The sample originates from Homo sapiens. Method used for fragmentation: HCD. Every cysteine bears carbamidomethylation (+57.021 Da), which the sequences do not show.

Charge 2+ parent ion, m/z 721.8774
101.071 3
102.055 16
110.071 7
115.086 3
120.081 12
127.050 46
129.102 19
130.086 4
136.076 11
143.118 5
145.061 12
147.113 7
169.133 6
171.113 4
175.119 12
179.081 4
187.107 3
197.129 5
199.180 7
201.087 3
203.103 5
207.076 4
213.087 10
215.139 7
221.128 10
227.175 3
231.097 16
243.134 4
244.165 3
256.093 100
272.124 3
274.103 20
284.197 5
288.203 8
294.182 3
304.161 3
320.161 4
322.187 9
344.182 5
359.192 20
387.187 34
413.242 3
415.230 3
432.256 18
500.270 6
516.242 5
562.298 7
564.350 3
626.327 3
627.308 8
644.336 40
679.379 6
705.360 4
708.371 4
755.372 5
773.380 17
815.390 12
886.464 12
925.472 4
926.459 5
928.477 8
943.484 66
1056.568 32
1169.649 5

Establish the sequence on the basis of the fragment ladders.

The uncharged mass of the precursor at m/z 721.8774 (2+) is 1441.740 Da.

Take water plus a proton (19.018) as the start and read the y series from the C-terminus:
y1 147.113: +128.095 = K
y3 432.256: +285.143 = a gap, perhaps E + R, or V + W
y5 644.336: +212.080 = a gap, perhaps D + P
y6 773.380: +129.044 = E
y7 886.464: +113.084 = L/I
y8 943.484: +57.020 = G
y9 1056.568: +113.084 = L/I
y10 1169.649: +113.081 = L/I
From the final y ion to the whole peptide (MH+): 273.10 = a gap, perhaps C(+57.02) + L/I, or S + W

From the N-terminus, the b series, with one proton (1.007) as its origin:
b ion 145.061: +144.054 = a gap, perhaps G + S
b ion 274.103: +129.042 = E
b ion 387.187: +113.084 = L/I
b ion 500.270: +113.083 = L/I

Combined: [144.054 Da]ELLGLE[212.080 Da][285.143 Da]K. These steps give only the mass of each gap. L is written for L/I.

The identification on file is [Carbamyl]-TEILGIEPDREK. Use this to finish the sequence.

[Carbamyl]-T weighs 144.053, for the gap of 144.054.
PD weighs 212.080, for the gap of 212.080.
RE weighs 285.144, for the gap of 285.143.
Peptide mass: 1441.741 Da (calculated).

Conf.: very strong, 99%
Fragment matches: 147.113 -> y1, 432.256 -> y3, 644.336 -> y5, 773.380 -> y6, 886.464 -> y7, 943.484 -> y8, 1056.568 -> y9, 1169.649 -> y10, 145.061 -> b1, 274.103 -> b2, 387.187 -> b3, 500.270 -> b4, 129.102 -> y1-18, 130.086 -> y1-17, 415.230 -> y3-17, 626.327 -> y5-18, 627.308 -> y5-17, 755.372 -> y6-18, 925.472 -> y8-18, 926.459 -> y8-17, 256.093 -> b2-18, 359.192 -> a3, 143.118 -> int. LG-28, 171.113 -> int. LG, 199.180 -> int. IL-28, 213.087 -> int. PD, 215.139 -> int. EI-28, 227.175 -> int. IL, 243.134 -> int. EI, 284.197 -> int. ILG, 413.242 -> int. EILG, 102.055 -> immonium E